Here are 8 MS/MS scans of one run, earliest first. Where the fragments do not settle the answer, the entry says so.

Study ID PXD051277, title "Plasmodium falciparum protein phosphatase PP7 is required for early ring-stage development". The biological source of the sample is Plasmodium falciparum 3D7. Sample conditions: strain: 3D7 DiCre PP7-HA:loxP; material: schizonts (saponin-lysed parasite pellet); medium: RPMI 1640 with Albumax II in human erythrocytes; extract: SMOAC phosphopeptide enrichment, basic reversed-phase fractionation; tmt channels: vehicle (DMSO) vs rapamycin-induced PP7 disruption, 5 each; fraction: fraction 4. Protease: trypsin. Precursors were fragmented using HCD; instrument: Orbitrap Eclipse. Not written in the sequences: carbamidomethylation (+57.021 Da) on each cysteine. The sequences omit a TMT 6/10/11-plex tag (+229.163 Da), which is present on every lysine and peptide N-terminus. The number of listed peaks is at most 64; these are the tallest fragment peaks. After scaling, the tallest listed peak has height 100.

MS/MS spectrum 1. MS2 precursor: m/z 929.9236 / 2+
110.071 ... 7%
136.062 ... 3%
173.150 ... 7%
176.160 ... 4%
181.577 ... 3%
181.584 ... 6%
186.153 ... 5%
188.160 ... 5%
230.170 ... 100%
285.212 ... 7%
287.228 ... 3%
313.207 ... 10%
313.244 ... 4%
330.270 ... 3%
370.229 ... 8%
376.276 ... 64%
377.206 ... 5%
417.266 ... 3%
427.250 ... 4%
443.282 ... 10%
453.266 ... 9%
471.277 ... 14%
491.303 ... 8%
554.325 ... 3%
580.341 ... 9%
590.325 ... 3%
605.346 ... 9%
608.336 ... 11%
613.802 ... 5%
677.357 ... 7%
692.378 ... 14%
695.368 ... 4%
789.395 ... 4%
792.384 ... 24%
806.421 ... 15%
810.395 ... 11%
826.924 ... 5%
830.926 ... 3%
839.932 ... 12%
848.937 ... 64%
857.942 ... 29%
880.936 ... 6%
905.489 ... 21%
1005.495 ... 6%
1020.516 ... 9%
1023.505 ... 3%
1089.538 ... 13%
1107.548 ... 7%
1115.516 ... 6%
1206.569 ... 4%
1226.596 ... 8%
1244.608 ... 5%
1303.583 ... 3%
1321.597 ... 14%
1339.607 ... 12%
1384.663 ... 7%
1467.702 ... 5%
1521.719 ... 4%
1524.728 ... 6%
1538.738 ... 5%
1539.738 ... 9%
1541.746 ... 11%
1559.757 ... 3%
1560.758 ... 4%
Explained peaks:
- 376.276: y1 +K
- 491.303: y2 +D
- 605.346: y3 +N
- 692.378: y4 +S
- 806.421: y5 +N
- 905.489: y6 +V
- 1020.516: y7 +D
- 377.206: b1 +M(ox)
- 789.395: y5-NH3
- 1089.538: y8-H3PO4
- 1226.596: y9-H3PO4
- 613.802: y9-H3PO4^2+
- 1384.663: y11-H3PO4
- 370.229: b2-CH4SO
- 471.277: b3-CH4SO
- 608.336: b4-CH4SO
- 880.936: prec-H3PO4^2+
- 110.071: H immonium
- 230.170: whole tag
Match: M(ox)GTHS(ph)DVNSNDK [moderate] or M(ox)GT(ph)HSDVNSNDK [very low]
Localization is not certain.
Measured neutral mass: 1857.833 Da

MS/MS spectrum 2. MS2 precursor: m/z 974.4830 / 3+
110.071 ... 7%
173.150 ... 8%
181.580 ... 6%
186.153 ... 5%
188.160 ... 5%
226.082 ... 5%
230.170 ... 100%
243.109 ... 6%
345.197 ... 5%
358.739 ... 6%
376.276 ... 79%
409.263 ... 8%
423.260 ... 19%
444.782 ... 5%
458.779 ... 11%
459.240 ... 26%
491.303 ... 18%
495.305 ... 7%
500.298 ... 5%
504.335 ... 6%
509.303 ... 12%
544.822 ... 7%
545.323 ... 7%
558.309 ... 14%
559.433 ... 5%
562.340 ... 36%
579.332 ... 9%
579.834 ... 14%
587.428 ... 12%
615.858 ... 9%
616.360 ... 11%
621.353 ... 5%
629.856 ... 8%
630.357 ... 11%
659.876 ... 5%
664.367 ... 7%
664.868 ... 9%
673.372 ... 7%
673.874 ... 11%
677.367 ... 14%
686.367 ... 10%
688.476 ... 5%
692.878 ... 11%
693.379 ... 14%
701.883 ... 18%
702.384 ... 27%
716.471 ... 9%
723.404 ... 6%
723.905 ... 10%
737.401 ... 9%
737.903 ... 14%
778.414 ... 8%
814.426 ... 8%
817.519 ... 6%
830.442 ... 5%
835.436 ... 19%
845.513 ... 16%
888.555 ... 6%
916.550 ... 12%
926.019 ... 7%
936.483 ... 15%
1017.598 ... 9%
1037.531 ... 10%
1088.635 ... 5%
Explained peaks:
- 376.276: y1 +K
- 491.303: y2 +D
- 562.340: y3 +A
- 677.367: y4 +D
- 778.414: y5 +T
- 835.436: y6 +G
- 936.483: y7 +T
- 1037.531: y8 +T
- 587.428: b1 +K
- 716.471: b2 +E
- 358.739: b2^2+
- 845.513: b3 +E
- 423.260: b3^2+
- 916.550: b4 +A
- 458.779: b4^2+
- 1017.598: b5 +T
- 509.303: b5^2+
- 1088.635: b6 +A
- 544.822: b6^2+
- 500.298: b5-H2O^2+
- 579.332: b7-H3PO4^2+
- 629.856: b8-H3PO4^2+
- 673.372: b9-H3PO4^2+
- 701.883: b10-H3PO4^2+
- 737.401: b11-H3PO4^2+
- 559.433: a1
- 688.476: a2
- 817.519: a3
- 888.555: a4
- 243.109: internal NQ
- 230.170: whole tag
- 545.323: b6^2+ M+1
- 630.357: b8-H3PO4^2+ M+1
- 673.874: b9-H3PO4^2+ M+1
- 702.384: b10-H3PO4^2+ M+1
- 737.903: b11-H3PO4^2+ M+1
Match: KEEATAS(ph)TSGAANQTTGTDADK [high] or KEEATAST(ph)SGAANQTTGTDADK [very low]
Localization is not certain.
Measured neutral mass: 2920.427 Da | Stretches of unproven order: S7-Q14

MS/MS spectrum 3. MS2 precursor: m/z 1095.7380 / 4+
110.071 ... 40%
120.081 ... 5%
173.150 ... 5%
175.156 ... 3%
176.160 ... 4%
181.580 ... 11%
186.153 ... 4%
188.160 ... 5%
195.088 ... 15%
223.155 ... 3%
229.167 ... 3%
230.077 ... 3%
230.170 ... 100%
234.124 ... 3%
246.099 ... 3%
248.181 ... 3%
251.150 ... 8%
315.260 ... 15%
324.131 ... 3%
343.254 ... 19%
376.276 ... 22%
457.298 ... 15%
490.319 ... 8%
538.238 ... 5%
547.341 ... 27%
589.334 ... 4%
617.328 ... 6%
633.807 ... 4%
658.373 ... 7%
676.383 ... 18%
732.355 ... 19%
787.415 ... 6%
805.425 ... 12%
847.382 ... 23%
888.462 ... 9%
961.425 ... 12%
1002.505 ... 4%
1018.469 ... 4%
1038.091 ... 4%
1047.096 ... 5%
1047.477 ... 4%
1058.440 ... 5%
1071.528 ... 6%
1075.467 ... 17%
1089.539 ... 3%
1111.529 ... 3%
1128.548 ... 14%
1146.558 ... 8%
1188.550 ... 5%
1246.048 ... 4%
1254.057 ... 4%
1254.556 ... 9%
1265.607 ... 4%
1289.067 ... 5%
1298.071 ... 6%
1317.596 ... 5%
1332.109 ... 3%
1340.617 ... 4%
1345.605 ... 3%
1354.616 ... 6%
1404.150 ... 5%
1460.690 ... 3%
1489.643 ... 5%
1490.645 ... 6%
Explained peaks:
- 376.276: y1 +K
- 490.319: y2 +N
- 547.341: y3 +G
- 676.383: y4 +E
- 805.425: y5 +E
- 343.254: b1 +I
- 457.298: b2 +N
- 617.328: b3 +C
- 732.355: b4 +D
- 847.382: b5 +D
- 961.425: b6 +N
- 1075.467: b7 +N
- 1188.550: b8 +L
- 1317.596: b9 +E
- 1489.643: b11 +GD
- 1254.057: b20^2+
- 658.373: y4-H2O
- 787.415: y5-H2O
- 888.462: y6-H3PO4
- 1002.505: y7-H3PO4
- 1089.539: y8-H3PO4
- 1146.558: y9-H3PO4
- 1058.440: b7-NH3
- 315.260: a1
- 589.334: a3
- 1047.477: a7
- 195.088: internal HG
- 223.155: internal LH-CO
- 230.077: internal DN
- 251.150: internal LH
- 110.071: H immonium
- 120.081: F immonium
- 230.170: whole tag
- 1254.556: b20^2+ M+1
- 1490.645: b11 M+1
Match: INCDDNNLEGDSFNVANRNDS(ph)IVLHGSNT(ph)EEGNK [moderate] or INCDDNNLEGDSFNVANRNDS(ph)IVLHGS(ph)NTEEGNK [very low] or INCDDNNLEGDS(ph)FNVANRNDSIVLHGSNT(ph)EEGNK [very low]
Localization is not certain.
Measured neutral mass: 4378.923 Da

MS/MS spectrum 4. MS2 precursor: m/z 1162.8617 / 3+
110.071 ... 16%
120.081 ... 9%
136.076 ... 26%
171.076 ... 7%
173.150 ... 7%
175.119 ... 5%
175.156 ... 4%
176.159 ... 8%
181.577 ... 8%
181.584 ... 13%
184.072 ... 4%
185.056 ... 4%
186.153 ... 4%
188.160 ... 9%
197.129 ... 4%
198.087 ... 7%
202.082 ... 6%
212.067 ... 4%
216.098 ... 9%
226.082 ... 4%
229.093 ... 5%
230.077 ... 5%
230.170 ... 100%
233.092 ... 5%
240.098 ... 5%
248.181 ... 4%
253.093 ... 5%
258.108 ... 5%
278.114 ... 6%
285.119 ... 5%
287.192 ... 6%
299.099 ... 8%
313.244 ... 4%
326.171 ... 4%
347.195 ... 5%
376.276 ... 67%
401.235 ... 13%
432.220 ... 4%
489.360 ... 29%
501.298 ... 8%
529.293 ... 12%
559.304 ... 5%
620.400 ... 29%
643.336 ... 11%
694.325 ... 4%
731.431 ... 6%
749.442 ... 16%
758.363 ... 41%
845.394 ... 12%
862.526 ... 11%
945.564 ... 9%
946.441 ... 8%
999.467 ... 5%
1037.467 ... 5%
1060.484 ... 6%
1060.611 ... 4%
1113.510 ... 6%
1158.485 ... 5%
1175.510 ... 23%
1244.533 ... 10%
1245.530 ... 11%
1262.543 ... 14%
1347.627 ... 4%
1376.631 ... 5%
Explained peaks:
- 376.276: y1 +K
- 489.360: y2 +L
- 620.400: y3 +M
- 749.442: y4 +E
- 862.526: y5 +L
- 287.192: b1 +G
- 401.235: b2 +N
- 529.293: b3 +Q
- 643.336: b4 +N
- 758.363: b5 +D
- 845.394: b6 +S
- 946.441: b7 +T
- 1060.484: b8 +N
- 1175.510: b9 +D
- 1262.543: b10 +S
- 731.431: y4-H2O
- 945.564: y6-H3PO4
- 1158.485: b9-NH3
- 1244.533: b10-H2O
- 501.298: a3
- 184.072: internal SN-H2O
- 198.087: internal TN-H2O
- 202.082: internal SN
- 216.098: internal TN
- 229.093: internal NN
- 230.077: internal ND
- 278.114: internal YN
- 136.076: Y immonium
- 230.170: whole tag
- 1245.530: b10-H2O M+1
Match: GNQNDSTNDSIYNTSSNNSSNT(ph)LEMLK [low] or GNQNDSTNDSIYNTSSNNSS(ph)NTLEMLK [very low] or GNQNDSTNDSIYNTSSNNS(ph)SNTLEMLK [very low] or GNQNDSTNDSIYNTS(ph)SNNSSNTLEMLK [very low]
Localization is not certain.
Measured neutral mass: 3485.563 Da

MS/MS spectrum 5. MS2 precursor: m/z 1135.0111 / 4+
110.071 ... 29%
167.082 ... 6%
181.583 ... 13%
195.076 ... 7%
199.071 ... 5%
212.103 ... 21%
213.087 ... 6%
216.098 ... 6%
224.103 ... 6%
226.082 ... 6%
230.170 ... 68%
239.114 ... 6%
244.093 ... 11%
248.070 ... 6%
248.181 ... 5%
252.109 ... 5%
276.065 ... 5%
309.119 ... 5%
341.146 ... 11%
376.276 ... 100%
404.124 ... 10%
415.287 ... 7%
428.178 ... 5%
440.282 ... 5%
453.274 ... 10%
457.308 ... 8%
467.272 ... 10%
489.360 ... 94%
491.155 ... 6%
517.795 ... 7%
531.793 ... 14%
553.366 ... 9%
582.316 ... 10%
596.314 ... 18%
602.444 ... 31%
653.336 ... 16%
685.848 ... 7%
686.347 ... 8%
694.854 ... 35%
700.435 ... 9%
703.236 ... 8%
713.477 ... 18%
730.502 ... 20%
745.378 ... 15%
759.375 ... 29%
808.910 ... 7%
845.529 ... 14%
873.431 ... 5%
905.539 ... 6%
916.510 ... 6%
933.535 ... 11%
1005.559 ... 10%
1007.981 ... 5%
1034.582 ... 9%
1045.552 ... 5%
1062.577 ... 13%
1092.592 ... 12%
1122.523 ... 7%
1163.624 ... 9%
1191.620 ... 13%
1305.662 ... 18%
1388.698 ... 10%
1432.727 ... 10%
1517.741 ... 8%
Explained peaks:
- 376.276: y1 +K
- 489.360: y2 +I
- 602.444: y3 +I
- 730.502: y4 +Q
- 845.529: y5 +D
- 1005.559: y6 +C
- 1092.592: y7 +S
- 1432.727: y10 +PNE
- 457.308: b2 +AR
- 933.535: b6
- 467.272: b6^2+
- 1062.577: b7 +E
- 531.793: b7^2+
- 1191.620: b8 +E
- 596.314: b8^2+
- 1305.662: b9 +N
- 653.336: b9^2+
- 713.477: y4-NH3
- 440.282: b2-NH3
- 553.366: b3-NH3
- 700.435: b4-NH3
- 916.510: b6-NH3
- 1045.552: b7-NH3
- 1388.698: b10-H3PO4
- 694.854: b10-H3PO4^2+
- 1517.741: b11-H3PO4
- 759.375: b11-H3PO4^2+
- 808.910: b12-H3PO4^2+
- 873.431: b13-H3PO4^2+
- 905.539: a6
- 1034.582: a7
- 1163.624: a8
- 212.103: internal NP
- 216.098: internal TN
- 226.082: internal EN-H2O
- 239.114: internal HT
- 244.093: internal EN
- 248.070: internal SC
- 252.109: internal NH
- 276.065: internal CD
- 341.146: internal PNE
- 404.124: internal CDQ
- 428.178: internal PNES
- 491.155: internal NESC
- 703.236: internal PNESCD
- 110.071: H immonium
- 230.170: whole tag
Match: ARIFSEEENT(ph)EVESAENNHTNS(ph)LNPNESCDQIIK [low] or ARIFSEEENT(ph)EVES(ph)AENNHTNSLNPNESCDQIIK [very low] or ARIFSEEENT(ph)EVESAENNHT(ph)NSLNPNESCDQIIK [very low]
Localization is not certain.
Measured neutral mass: 4536.015 Da

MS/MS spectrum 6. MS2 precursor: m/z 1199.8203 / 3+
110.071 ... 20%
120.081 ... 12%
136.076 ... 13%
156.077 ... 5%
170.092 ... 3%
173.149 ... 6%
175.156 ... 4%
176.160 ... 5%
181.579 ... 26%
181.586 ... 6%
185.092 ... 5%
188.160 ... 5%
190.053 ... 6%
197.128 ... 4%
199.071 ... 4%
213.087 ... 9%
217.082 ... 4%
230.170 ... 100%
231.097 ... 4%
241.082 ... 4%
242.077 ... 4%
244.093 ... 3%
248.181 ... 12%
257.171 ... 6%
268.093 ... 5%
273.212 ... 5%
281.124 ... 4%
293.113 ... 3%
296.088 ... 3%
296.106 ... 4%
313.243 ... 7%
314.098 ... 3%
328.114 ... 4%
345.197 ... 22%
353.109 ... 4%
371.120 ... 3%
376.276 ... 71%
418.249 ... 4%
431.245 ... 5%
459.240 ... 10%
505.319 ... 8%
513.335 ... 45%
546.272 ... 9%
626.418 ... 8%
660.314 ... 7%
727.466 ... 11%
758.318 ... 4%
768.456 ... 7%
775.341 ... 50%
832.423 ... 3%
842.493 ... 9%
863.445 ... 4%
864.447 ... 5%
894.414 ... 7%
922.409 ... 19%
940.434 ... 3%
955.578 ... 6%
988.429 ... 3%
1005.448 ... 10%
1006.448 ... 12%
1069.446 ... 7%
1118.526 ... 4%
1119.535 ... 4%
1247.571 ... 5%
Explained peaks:
- 376.276: y1 +K
- 513.335: y2 +H
- 257.171: y2^2+
- 626.418: y3 +L
- 727.466: y4 +T
- 842.493: y5 +D
- 955.578: y6 +L
- 345.197: b1 +D
- 459.240: b2 +N
- 546.272: b3 +S
- 660.314: b4 +N
- 775.341: b5 +D
- 922.409: b6 +F
- 1069.446: b7 +M(ox)
- 758.318: b5-NH3
- 1005.448: b7-CH4SO
- 1118.526: b8-CH4SO
- 1247.571: b9-CH4SO
- 431.245: a2
- 894.414: a6
- 199.071: internal DT-H2O
- 217.082: internal DT
- 110.071: H immonium
- 120.081: F immonium
- 136.076: Y immonium
- 230.170: whole tag
- 1006.448: b7-CH4SO M+1
- 1119.535: b8-CH4SO M+1
Match: DNSNDFM(ox)LEGS(ph)DEDDTCY(ph)ELDTLHK [low] or DNSNDFM(ox)LEGS(ph)DEDDT(ph)CYELDTLHK [very low] or DNSNDFM(ox)LEGSDEDDT(ph)CY(ph)ELDTLHK [very low]
Localization is not certain.
Measured neutral mass: 3596.439 Da

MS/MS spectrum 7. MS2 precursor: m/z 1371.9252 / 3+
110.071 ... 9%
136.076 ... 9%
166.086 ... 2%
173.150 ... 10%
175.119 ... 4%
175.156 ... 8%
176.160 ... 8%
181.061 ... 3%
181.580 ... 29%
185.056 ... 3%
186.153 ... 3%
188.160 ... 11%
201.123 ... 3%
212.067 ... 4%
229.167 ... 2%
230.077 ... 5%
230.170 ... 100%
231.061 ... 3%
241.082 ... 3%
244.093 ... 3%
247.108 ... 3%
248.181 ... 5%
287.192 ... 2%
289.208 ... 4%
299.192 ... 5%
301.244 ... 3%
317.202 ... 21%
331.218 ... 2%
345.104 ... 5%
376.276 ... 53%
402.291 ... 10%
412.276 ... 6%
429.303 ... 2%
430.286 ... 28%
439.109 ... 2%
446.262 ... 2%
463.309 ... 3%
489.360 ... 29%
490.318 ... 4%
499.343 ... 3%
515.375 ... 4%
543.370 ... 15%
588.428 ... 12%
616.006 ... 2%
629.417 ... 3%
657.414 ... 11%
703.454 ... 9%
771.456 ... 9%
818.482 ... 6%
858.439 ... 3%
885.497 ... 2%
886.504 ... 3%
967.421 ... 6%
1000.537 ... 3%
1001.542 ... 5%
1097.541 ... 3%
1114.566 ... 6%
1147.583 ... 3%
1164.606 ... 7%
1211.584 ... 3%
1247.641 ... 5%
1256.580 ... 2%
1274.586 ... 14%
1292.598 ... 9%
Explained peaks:
- 376.276: y1 +K
- 489.360: y2 +I
- 588.428: y3 +V
- 703.454: y4 +D
- 818.482: y5 +D
- 317.202: b1 +S
- 430.286: b2 +I
- 543.370: b3 +I
- 657.414: b4 +N
- 771.456: b5 +N
- 885.497: b6 +N
- 1114.566: b8 +ND
- 1001.542: y7-H3PO4
- 1164.606: y8-H3PO4
- 412.276: b2-H2O
- 1097.541: b8-NH3
- 1211.584: b9-NH3
- 289.208: a1
- 402.291: a2
- 515.375: a3
- 629.417: a4
- 201.123: internal LS
- 230.077: internal ND
- 231.061: internal DD
- 244.093: internal NE
- 345.104: internal DDN
- 136.076: Y immonium
- 230.170: whole tag
Match: SIINNNNDNNNEDDDDNDMLSVM(ox)YS(ph)NDDVIK [low] or SIINNNNDNNNEDDDDNDM(ox)LSVMYS(ph)NDDVIK [low]
Localization is not certain.
Measured neutral mass: 4112.754 Da

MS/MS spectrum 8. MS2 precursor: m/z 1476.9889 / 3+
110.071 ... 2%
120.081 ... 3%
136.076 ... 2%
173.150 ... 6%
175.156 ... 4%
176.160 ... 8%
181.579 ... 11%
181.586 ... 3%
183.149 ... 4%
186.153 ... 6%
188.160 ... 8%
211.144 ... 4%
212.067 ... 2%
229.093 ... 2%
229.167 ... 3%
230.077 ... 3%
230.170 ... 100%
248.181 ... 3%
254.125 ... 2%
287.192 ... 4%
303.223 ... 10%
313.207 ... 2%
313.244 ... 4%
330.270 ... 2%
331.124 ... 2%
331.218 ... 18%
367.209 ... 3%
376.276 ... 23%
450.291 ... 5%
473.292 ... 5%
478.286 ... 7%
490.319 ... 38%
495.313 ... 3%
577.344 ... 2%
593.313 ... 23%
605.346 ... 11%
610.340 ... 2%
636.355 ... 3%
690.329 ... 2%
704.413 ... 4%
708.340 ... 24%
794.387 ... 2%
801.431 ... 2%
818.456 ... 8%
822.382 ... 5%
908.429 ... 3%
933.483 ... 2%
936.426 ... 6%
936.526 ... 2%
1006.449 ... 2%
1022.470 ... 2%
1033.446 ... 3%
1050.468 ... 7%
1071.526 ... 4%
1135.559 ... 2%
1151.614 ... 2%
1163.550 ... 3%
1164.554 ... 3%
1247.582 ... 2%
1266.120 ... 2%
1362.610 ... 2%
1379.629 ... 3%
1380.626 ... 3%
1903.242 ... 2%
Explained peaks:
- 376.276: y1 +K
- 490.319: y2 +N
- 605.346: y3 +D
- 704.413: y4 +V
- 818.456: y5 +N
- 331.218: b1 +T
- 478.286: b2 +F
- 593.313: b3 +D
- 708.340: b4 +D
- 822.382: b5 +N
- 936.426: b6 +N
- 1050.468: b7 +N
- 1163.550: b8 +L
- 1379.629: b10 +TD
- 473.292: y2-NH3
- 801.431: y5-NH3
- 690.329: b4-H2O
- 1033.446: b7-NH3
- 1247.582: b9-NH3
- 1362.610: b10-NH3
- 303.223: a1
- 450.291: a2
- 794.387: a5
- 908.429: a6
- 1022.470: a7
- 1135.559: a8
- 183.149: internal PL-CO
- 211.144: internal PL
- 229.093: internal NN
- 230.077: internal DN
- 331.124: internal TDN
- 120.081: F immonium
- 230.170: whole tag
- 1164.554: b8 M+1
- 1380.626: b10 M+1
Match: TFDDNNNLTDNT(ph)PLINRLNDENNEFS(ph)SNNVDNK [very low] or TFDDNNNLTDNT(ph)PLINRLNDENNEFSS(ph)NNVDNK [very low] or TFDDNNNLTDNTPLINRLNDENNEFS(ph)S(ph)NNVDNK [very low] or TFDDNNNLT(ph)DNTPLINRLNDENNEFS(ph)SNNVDNK [very low]
Localization is not certain.
Measured neutral mass: 4427.945 Da